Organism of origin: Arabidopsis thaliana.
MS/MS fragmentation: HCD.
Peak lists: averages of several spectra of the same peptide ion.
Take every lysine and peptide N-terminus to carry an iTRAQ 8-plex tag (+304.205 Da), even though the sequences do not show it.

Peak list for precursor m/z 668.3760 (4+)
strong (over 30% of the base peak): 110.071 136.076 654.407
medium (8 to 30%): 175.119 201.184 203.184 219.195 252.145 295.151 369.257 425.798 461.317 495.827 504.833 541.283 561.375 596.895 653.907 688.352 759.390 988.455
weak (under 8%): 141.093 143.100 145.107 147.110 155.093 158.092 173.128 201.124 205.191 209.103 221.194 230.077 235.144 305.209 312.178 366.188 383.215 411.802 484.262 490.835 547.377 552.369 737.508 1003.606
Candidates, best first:
#1 KLASLADLYVNDAFGTAHR	99%
Modified residues: only the fixed ones; Calculated monoisotopic mass: 2669.4751 Da; Intensity explained: 82%; Backbone bonds with an ion: 15 of 18
Fragment ions: b7++ = 654.407 | imm(Y) = 136.076 | imm(H) = 110.071 | y1 = 175.119 | b1++ = 369.257 | b4++ = 504.833 | b3++ = 461.317 | y5 = 541.283 | b2++ = 425.798 | y7 = 759.390 | y6 = 688.352 | b4-H2O++ = 495.827 | b5++ = 561.375 | b6++ = 596.895 | y2-NH3 = 295.151 | y9 = 988.455 | ND internal = 230.077 | b5-H2O++ = 552.369 | AH internal = 209.103 | y1-NH3 = 158.092 | y2 = 312.178 | y3 = 383.215 | b1 = 737.508 | tag ion = 305.209 | SL internal = 201.124 | y4 = 484.262 | y3-NH3 = 366.188 | SL-CO internal = 173.128